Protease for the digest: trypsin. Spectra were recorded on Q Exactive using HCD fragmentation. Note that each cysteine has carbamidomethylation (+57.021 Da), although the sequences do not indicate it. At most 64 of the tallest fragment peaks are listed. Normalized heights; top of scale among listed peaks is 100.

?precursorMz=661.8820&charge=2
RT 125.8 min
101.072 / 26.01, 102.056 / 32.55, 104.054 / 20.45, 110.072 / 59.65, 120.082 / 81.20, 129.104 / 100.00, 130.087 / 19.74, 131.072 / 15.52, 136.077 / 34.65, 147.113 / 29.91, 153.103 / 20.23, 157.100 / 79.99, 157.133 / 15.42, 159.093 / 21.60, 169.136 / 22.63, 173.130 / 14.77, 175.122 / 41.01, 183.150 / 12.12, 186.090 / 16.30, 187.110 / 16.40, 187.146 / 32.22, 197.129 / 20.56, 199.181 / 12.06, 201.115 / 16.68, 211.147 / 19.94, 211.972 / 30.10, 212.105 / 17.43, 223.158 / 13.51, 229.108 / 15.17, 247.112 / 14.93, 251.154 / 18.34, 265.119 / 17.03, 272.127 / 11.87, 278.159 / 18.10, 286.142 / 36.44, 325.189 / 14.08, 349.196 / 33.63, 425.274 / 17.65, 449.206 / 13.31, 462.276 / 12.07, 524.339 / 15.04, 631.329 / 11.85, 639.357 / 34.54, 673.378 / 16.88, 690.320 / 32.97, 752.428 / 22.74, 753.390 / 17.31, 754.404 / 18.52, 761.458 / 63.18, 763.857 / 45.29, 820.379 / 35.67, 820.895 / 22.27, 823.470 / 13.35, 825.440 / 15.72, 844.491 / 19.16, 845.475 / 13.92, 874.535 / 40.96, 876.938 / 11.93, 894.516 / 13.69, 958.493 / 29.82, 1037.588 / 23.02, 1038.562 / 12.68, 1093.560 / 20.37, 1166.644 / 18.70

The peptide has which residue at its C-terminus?
Residue: lysine (K).

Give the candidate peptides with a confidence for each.
- GVEYLVSIIAMK (0.99)

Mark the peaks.
y1 at 147.113, y3 at 349.196, y4 at 462.276, y7 at 761.458, y8 at 874.535, y9 at 1037.588, y10 at 1166.644, b2 at 157.100, b3 at 286.142, b4 at 449.206, y1-NH3 at 130.087, a2 at 129.104, immonium E at 102.056, immonium M at 104.054, immonium Y at 136.077

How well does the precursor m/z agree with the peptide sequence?
Referenced to the computed m/z of 661.8731, the error is +13.5 ppm.

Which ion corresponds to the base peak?
At m/z 129.104: a2, corresponding to the first 2 residues (GV), charge 1+, minus CO.

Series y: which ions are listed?
y1, y3, y4, y7, y8, y9 and y10.